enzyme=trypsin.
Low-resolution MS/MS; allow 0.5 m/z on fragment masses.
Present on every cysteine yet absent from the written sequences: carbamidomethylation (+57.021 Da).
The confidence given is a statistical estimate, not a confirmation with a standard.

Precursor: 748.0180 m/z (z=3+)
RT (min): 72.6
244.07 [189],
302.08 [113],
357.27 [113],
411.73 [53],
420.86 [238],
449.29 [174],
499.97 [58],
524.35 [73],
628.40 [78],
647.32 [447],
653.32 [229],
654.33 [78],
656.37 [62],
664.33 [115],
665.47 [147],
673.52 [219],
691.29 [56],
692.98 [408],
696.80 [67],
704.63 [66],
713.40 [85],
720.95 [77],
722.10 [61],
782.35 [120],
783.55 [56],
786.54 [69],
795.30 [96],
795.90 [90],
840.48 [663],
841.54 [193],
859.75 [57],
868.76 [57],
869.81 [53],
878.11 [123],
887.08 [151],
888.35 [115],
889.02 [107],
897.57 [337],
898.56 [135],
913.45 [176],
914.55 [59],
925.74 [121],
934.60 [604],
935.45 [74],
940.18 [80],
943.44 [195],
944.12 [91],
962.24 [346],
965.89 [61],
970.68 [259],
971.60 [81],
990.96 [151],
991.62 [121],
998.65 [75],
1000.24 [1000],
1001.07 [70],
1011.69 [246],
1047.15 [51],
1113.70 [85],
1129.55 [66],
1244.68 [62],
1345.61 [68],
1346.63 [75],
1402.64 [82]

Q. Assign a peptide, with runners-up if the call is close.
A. MAVFGFEMSEDTGPDGTLLPK
How sure: 99%

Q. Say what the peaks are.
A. 244.07 [y2+], 357.27 [y3+], 628.40 [y6+], 840.48 [y8+], 420.86 [y8++], 998.65 [y10+], 499.97 [y10++], 1113.70 [y11+], 665.47 [y13++], 795.30 [y15++], 868.76 [y16++], 302.08 [b3+], 449.29 [b4+], 653.32 [b6+], 782.35 [b7+], 913.45 [b8+], 1129.55 [b10+], 1244.68 [b11+], 1345.61 [b12+], 673.52 [b12++], 1402.64 [b13+], 887.08 [b17++], 943.44 [b18++], 656.37 [y13-H2O++], 786.54 [y15-H2O++], 962.24 [y18-H2O++], 1011.69 [y19-H2O++], 1047.15 [y20-H2O++], 664.33 [b12-H2O++], 692.98 [b13-H2O++], 878.11 [b17-H2O++], 934.60 [b18-H2O++], 990.96 [b19-H2O++], 897.57 [y9+ or y17++], 1000.24 [b19++ or b9+], 654.33 [b6+ iso1], 841.54 [y8+ iso1], 914.55 [b8+ iso1]